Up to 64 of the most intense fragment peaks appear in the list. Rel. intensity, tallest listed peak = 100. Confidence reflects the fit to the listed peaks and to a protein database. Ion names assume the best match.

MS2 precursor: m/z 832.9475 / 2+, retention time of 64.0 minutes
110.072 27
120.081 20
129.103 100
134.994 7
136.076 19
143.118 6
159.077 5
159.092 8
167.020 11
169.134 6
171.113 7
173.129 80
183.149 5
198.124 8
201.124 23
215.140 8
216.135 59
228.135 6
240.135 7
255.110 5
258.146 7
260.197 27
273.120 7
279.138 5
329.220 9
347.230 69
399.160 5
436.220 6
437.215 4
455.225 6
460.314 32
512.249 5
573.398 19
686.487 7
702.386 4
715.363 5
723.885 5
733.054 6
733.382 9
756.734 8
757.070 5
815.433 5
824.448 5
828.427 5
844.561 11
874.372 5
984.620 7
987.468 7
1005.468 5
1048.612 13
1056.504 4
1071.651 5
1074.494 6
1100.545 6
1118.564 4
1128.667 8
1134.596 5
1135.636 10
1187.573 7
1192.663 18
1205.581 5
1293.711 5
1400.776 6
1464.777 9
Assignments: 260.197: y2 +KI, 347.230: y3 +S, 460.314: y4 +I, 573.398: y5 +L, 686.487: y6 +L, 1048.612: y10, 1135.636: y11 +S, 1192.663: y12 +G, 1293.711: y13 +T, 1464.777: y16 +GGG, 201.124: b2 +SL, 258.146: b3 +G, 1205.581: b14, 329.220: y3-H2O, 1128.667: y12-CH4SO, 1400.776: y16-CH4SO, 723.885: y16-H2O 2+, 240.135: b3-H2O, 455.225: b6-H2O, 512.249: b7-H2O, 1074.494: b13-H2O, 1187.573: b14-H2O, 173.129: a2, 143.118: int(LG-CO), 159.077: int(GT), 171.113: int(LG), 198.124: int(SK-H2O), 215.140: int(TL), 216.135: int(SK), 228.135: int(LGG), 273.120: int(GGGT)
Top candidate: SLGGGTGSGM(ox)GTLLISKI
ID confidence: 50%
Could also be: SLGGGTGSGM(ox)GTLLLSKI 50%
I/L variants: identical fragment masses.

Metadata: Species listed for the study: Escherichia coli and Homo sapiens. Experimental condition: strain: A549; material: cells. Protease digestion: not performed. Peptides were fragmented with HCD and the spectra were recorded on Orbitrap Exploris 480.